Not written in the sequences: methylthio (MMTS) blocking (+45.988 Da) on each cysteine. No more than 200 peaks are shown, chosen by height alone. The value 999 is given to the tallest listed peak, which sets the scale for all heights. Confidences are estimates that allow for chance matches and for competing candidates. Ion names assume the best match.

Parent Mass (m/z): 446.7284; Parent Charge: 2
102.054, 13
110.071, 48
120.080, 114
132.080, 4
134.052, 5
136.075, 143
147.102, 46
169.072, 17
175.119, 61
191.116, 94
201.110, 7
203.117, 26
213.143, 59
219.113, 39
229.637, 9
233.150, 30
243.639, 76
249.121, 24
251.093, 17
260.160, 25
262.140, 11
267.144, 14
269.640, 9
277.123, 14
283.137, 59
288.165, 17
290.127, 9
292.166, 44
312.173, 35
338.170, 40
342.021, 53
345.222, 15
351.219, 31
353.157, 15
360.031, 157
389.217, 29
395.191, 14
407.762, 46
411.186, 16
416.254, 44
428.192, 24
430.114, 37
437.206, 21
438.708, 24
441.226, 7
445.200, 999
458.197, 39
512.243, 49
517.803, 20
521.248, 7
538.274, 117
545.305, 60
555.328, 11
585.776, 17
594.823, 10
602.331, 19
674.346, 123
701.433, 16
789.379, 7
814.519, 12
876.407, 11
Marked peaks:
y1 +R 175.119
y3 +IG 345.222
y4 +A 416.254
y5 +E 545.305
y6 +E 674.346
b2 +AF 219.113
a2 191.116
E immonium 102.054
F immonium 120.080
Sequences that fit:
1. AFEEAIGR [99%]
Molecular formula: C39H61N11O13; Calculated mass: 891.4450 Da; Mass error: -3.1 ppm; Share of listed intensity explained: 18%; Neutral mass: 891.442 Da; Cleavage: one end was not made by the enzyme; Residues the ladder does not order: A1-F2, I6-G7

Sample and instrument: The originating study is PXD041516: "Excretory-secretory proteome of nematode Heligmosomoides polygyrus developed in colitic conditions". The sample derives from Heligmosomoides polygyrus bakeri. Conditions of this sample: material: excretory-secretory products; time: L4 stage (6 days post infection). Protease: trypsin. The mass spectrometer was LTQ Orbitrap Elite.